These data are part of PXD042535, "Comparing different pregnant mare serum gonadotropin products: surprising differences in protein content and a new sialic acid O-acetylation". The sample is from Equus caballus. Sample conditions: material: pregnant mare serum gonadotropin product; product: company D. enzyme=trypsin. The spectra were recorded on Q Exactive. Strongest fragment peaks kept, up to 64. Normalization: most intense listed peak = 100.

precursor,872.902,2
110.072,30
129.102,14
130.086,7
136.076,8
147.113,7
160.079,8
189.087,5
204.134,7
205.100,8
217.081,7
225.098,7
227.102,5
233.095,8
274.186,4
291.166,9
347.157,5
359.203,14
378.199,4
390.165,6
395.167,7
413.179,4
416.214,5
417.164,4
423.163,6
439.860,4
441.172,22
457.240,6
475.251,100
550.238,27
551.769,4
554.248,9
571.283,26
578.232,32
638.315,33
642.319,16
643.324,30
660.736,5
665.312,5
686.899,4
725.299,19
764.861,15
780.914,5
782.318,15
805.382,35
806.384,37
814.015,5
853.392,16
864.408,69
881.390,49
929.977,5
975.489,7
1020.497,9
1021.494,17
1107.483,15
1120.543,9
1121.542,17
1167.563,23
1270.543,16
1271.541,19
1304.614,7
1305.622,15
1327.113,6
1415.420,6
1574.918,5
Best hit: TDSHHFGVPEYPSSGK, 0.99
Modifications: none | Molecular formula: C77H109N21O26 | Theoretical neutral mass: 1743.7853 Da | Backbone bonds with an ion: 12 of 15 | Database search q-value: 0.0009 | Precursor neutral mass: 1743.789 Da | Peptide ends: one end was not made by the enzyme
What each peak is: 110.072 Imm-H; 129.102 y1-H2O; 130.086 y1-NH3; 136.076 Imm-Y; 147.113 y1; 189.087 a2; 204.134 y2; 217.081 b2; 225.098 internal SH; 227.102 internal PE; 291.166 y3; 378.199 y4; 390.165 internal PEY; 413.179 a4; 423.163 b4-H2O; 441.172 b4; 457.240 y5-H2O; 475.251 y5; 550.238 a5; 554.248 b10 2+; 578.232 b5; 638.315 y6; 725.299 b6; 764.861 y14 2+; 782.318 b7; 853.392 a8; 864.408 y8; 881.390 b8; 1020.497 y10; 1107.483 b10; 1167.563 y11; 1270.543 b11; 1271.541 b11 M+1; 1304.614 y12